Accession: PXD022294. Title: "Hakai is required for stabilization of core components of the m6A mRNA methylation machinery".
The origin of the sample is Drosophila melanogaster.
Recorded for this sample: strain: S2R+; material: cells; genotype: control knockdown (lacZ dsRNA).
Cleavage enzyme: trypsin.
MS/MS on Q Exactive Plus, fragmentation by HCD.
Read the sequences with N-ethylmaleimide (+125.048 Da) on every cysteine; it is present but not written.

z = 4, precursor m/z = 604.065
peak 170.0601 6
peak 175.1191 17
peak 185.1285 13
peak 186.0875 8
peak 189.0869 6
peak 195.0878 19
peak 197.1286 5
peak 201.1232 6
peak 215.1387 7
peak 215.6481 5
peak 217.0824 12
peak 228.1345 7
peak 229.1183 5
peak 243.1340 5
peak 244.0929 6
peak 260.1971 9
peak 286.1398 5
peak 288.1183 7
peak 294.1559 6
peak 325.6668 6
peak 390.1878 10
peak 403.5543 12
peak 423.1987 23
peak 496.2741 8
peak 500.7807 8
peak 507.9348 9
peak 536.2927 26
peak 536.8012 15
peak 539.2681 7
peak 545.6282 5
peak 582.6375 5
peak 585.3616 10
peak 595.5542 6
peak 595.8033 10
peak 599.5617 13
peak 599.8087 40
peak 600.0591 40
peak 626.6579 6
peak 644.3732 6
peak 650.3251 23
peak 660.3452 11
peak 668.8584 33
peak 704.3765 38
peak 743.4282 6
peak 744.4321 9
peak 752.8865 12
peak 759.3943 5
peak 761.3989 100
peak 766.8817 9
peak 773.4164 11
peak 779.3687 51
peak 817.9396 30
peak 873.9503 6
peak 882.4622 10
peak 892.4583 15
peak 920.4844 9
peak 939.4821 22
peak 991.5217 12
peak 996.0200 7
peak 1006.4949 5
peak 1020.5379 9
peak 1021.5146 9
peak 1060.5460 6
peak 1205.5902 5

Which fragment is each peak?
m/z 175.1191: y1
m/z 215.6481: y3²⁺
m/z 500.7807: y8²⁺
m/z 403.5543: y10³⁺
m/z 668.8584: y11²⁺
m/z 704.3765: y12²⁺
m/z 761.3989: y13²⁺
m/z 507.9348: y13³⁺
m/z 817.9396: y14²⁺
m/z 545.6282: y14³⁺
m/z 882.4622: y15²⁺
m/z 939.4821: y16²⁺
m/z 626.6579: y16³⁺
m/z 996.0200: y17²⁺
m/z 1060.5460: y18²⁺
m/z 759.3943: y20³⁺
m/z 195.0878: b2
m/z 294.1559: b3
m/z 423.1987: b4
m/z 650.3251: b6
m/z 325.6668: b6²⁺
m/z 779.3687: b7
m/z 390.1878: b7²⁺
m/z 892.4583: b8
m/z 1006.4949: b9
m/z 539.2681: b10²⁺
m/z 1205.5902: b11
m/z 660.3452: y11-NH3²⁺
m/z 752.8865: y13-NH3²⁺
m/z 873.9503: y15-NH3²⁺
m/z 599.5617: precursor-H2O⁴⁺
m/z 599.8087: precursor-NH3⁴⁺
m/z 185.1285: internal AL
m/z 186.0875: internal NA
m/z 201.1232: internal VE-CO
m/z 215.1387: internal EI-CO
m/z 228.1345: internal IN
m/z 229.1183: internal VE
m/z 243.1340: internal EI
m/z 244.0929: internal NE
m/z 286.1398: internal GVE
m/z 600.0591: precursor-NH3⁴⁺ isotope

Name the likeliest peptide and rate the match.
HGVEINELNAQHAALQEEVRR
Assignment confidence: almost certain
Other contenders: none
Apparently also in the isolation window: SEAFEQEIVR [z=2] - b2 217.0824, b3 288.1183, y5 644.3732, y6 773.4164, y7 920.4844, y8 991.5217